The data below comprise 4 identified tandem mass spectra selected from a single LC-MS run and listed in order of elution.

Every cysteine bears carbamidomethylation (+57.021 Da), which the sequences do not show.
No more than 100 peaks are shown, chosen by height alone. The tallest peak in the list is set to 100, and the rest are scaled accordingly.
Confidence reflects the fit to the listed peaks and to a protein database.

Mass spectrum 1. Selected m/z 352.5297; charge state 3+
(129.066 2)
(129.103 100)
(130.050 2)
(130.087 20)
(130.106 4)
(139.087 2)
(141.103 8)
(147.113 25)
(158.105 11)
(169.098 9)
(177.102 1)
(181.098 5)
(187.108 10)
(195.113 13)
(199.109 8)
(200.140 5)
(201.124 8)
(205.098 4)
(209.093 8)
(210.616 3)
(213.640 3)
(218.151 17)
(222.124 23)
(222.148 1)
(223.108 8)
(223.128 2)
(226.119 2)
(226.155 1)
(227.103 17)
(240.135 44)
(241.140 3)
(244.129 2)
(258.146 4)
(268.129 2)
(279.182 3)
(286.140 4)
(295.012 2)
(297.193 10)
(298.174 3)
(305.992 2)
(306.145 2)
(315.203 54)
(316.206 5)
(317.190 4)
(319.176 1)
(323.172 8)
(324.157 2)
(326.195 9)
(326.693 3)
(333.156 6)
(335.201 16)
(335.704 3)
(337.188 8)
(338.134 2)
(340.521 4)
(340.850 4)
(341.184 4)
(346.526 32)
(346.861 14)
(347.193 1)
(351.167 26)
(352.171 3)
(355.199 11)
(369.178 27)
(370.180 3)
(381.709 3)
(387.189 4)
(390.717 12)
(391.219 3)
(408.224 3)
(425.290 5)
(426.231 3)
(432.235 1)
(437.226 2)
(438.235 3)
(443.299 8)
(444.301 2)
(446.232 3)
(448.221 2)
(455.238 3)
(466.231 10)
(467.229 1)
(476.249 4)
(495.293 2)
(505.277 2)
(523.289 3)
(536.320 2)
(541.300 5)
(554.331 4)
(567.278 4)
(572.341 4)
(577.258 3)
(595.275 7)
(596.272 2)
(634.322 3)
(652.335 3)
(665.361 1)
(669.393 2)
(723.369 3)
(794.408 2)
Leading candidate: EKEPEKPAK
How sure: secure, 99%
Fragment annotation: y1-H2O = 129.103; y1-NH3 = 130.087; y1-H2O isotope = 130.106; internal-PA-CO = 141.103; y1 = 147.113; y3^2 = 158.105; internal-PA = 169.098; internal-EP-CO = 199.109; y2-H2O = 200.140; y2-NH3 = 201.124; internal-EP-H2O = 209.093; y4-NH3^2 = 213.640; y2 = 218.151; internal-KP = 226.155; internal-EP = 227.103; b2-H2O = 240.135; b2-H2O isotope = 241.140; b2 = 258.146; y3-H2O = 297.193; y3-NH3 = 298.174; y3 = 315.203; y3 isotope = 316.206; y6-H2O^2 = 326.195; y6^2 = 335.201; y6^2 isotope = 335.704; internal-KEP-H2O = 337.188; parent-H2O^3 = 346.526; parent-H2O^3 isotope = 346.861; parent-H2O^3 2nd isotope = 347.193; internal-KEP = 355.199; b3-H2O = 369.178; b3-H2O isotope = 370.180; b3 = 387.189; y7-H2O^2 = 390.717; y7-H2O^2 isotope = 391.219; y4-H2O = 425.290; y4 = 443.299; y4 isotope = 444.301; b8-H2O^2 = 446.232; b8^2 = 455.238; b4-H2O = 466.231; internal-PEKPA = 523.289; y5-H2O = 554.331; y5 = 572.341; b5-H2O = 595.275; y6 = 669.393; b6-H2O = 723.369

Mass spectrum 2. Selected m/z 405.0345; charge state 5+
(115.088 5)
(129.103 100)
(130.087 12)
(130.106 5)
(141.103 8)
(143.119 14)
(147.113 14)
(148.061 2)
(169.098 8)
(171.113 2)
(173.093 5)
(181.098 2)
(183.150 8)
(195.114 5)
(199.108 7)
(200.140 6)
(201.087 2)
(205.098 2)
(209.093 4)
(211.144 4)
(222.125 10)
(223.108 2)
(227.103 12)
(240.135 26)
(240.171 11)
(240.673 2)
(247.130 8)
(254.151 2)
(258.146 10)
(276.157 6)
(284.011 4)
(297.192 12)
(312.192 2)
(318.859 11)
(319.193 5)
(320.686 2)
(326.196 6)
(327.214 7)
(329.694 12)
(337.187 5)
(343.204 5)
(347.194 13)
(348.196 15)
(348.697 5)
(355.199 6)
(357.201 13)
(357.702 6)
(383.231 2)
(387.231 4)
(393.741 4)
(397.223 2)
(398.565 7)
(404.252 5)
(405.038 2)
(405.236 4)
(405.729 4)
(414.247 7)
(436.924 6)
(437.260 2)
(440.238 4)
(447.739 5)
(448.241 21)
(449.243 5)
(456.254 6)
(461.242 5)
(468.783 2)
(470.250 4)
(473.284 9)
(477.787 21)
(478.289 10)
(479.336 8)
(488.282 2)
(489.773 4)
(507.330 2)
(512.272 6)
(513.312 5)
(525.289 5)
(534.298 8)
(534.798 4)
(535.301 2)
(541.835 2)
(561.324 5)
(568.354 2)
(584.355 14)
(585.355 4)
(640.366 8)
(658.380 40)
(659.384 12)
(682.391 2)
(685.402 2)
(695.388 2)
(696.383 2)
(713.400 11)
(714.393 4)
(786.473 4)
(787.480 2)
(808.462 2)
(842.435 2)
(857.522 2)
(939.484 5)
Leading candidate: (ac)-KREKEPEKPAKPLTAEK
How sure: secure, 99%
Fragment annotation: y1-H2O = 129.103; y1-NH3 = 130.087; y1-H2O isotope = 130.106; internal-PA-CO = 141.103; a1 = 143.119; y1 = 147.113; internal-PA = 169.098; b1 = 171.113; internal-TA = 173.093; internal-PL-CO = 183.150; internal-EP-CO = 199.108; internal-AK = 200.140; internal-AE = 201.087; internal-EP-H2O = 209.093; internal-PL = 211.144; internal-EP = 227.103; y2-H2O = 258.146; y2 = 276.157; internal-KPA = 297.192; internal-PLT = 312.192; y9^3 = 318.859; y9^3 isotope = 319.193; y6-H2O^2 = 320.686; b2 = 327.214; y6^2 = 329.694; internal-KEP-H2O = 337.187; y3 = 347.194; b5-H2O^2 = 348.196; b5-H2O^2 isotope = 348.697; internal-KEP = 355.199; b5^2 = 357.201; b5^2 isotope = 357.702; internal-PLTA = 383.231; y7^2 = 393.741; parent^5 = 405.038; parent^5 isotope = 405.236; internal-REK = 414.247; y12^3 = 436.924; y12^3 isotope = 437.260; y4 = 448.241; y4 isotope = 449.243; b3 = 456.254; b7-H2O^2 = 461.242; y9-H2O^2 = 468.783; b7^2 = 470.250; y9^2 = 477.787; y9^2 isotope = 478.289; internal-PAKPL = 507.330; internal-PLTAE = 512.272; b8-H2O^2 = 525.289; b8^2 = 534.298; b8^2 isotope = 534.798; b8^2 2nd isotope = 535.301; y10^2 = 541.835; y5 = 561.324; b4 = 584.355; b4 isotope = 585.355; y6-H2O = 640.366; y6 = 658.380; y6 isotope = 659.384; b11^2 = 682.391; a5 = 685.402; b5-H2O = 695.388; b5 = 713.400; y7 = 786.473; y7 isotope = 787.480; y8 = 857.522; b7 = 939.484

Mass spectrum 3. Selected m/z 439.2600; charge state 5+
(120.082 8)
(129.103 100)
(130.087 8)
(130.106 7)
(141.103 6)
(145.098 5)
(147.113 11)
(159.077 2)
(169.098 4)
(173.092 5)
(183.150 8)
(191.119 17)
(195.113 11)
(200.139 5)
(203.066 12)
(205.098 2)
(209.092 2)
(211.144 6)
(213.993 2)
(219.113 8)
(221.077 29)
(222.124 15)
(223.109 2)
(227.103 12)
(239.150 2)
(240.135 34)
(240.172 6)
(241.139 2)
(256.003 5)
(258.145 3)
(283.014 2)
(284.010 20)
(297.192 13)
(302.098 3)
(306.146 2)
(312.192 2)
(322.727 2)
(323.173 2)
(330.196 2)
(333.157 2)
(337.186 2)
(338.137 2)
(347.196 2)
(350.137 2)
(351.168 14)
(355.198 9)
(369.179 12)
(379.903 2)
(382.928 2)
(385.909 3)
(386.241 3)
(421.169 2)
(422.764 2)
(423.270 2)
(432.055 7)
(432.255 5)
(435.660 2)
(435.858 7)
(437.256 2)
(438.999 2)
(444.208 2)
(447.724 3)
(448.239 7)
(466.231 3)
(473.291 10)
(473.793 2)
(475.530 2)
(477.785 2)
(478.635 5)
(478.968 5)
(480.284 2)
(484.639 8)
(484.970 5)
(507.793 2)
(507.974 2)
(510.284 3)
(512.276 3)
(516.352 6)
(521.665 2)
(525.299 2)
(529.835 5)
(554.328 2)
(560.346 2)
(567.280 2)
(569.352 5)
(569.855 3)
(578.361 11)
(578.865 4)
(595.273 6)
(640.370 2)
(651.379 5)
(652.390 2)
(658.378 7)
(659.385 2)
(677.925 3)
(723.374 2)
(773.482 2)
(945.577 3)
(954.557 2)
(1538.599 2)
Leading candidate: EKEPEKPAKPLTAEKLQKK
How sure: secure, 99%
Fragment annotation: y1-H2O = 129.103; y1-NH3 = 130.087; y1-H2O isotope = 130.106; y1 = 147.113; b2-H2O = 240.135; b2-H2O isotope = 241.139; b2 = 258.145; internal-KPA = 297.192; internal-PLT = 312.192; y5^2 = 322.727; internal-KEP-H2O = 337.186; internal-KEP = 355.198; b3-H2O = 369.179; y10^3 = 385.909; y3-NH3 = 386.241; y7^2 = 422.764; parent-H2O^5 = 435.660; parent-NH3^5 = 435.858; b4-H2O = 466.231; y8^2 = 473.291; y8^2 isotope = 473.793; y13^3 = 484.639; y13^3 isotope = 484.970; b9-H2O^2 = 510.284; internal-PLTAE = 512.276; y4 = 516.352; y9^2 = 529.835; y10-H2O^2 = 569.352; y10-H2O^2 isotope = 569.855; y10^2 = 578.361; y10^2 isotope = 578.865; b5-H2O = 595.273; internal-PLTAEK = 640.370; internal-PEKPAK = 651.379; y12^2 = 677.925; b6-H2O = 723.374; y6 = 773.482; y8 = 945.577

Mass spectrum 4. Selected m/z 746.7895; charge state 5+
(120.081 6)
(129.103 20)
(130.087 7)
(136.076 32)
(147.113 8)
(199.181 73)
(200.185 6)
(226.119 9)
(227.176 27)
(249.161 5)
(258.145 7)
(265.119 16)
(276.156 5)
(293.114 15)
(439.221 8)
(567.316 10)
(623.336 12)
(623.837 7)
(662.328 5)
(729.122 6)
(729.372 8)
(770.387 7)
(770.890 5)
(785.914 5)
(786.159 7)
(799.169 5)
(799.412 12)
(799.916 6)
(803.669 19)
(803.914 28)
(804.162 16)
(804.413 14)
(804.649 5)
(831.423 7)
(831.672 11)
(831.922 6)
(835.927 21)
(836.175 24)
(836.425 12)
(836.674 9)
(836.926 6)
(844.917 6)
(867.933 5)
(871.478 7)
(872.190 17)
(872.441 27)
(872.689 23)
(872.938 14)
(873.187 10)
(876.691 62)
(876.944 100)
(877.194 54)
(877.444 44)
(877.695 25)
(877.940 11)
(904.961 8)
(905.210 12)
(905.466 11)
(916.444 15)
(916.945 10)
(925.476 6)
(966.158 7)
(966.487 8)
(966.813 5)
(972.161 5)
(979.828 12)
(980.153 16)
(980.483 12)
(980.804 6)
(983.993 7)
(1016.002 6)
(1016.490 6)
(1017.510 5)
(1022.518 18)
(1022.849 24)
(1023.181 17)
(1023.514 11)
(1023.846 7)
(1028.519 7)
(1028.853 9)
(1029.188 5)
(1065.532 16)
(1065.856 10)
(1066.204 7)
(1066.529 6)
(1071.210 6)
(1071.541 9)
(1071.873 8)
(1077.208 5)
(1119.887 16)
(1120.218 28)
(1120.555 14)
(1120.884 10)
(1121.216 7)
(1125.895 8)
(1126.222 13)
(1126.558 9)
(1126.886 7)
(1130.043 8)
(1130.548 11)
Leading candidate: LLYEANLPENFRRPQTDQAVEFFIRDKYEK
How sure: probable, 90%
Fragment annotation: immonium F = 120.081; y1-H2O = 129.103; y1-NH3 = 130.087; immonium Y = 136.076; y1 = 147.113; a2 = 199.181; a2 isotope = 200.185; b2 = 227.176; y2-H2O = 258.145; y2 = 276.156; y3 = 439.221; y4 = 567.316; y9^2 = 623.336; y9^2 isotope = 623.837; b18^3 = 729.372; y26^3 = 1071.210; y26^3 isotope = 1071.541; y26^3 2nd isotope = 1071.873

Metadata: The sample originates from Homo sapiens. Digestion was done with trypsin. Fragmentation = HCD.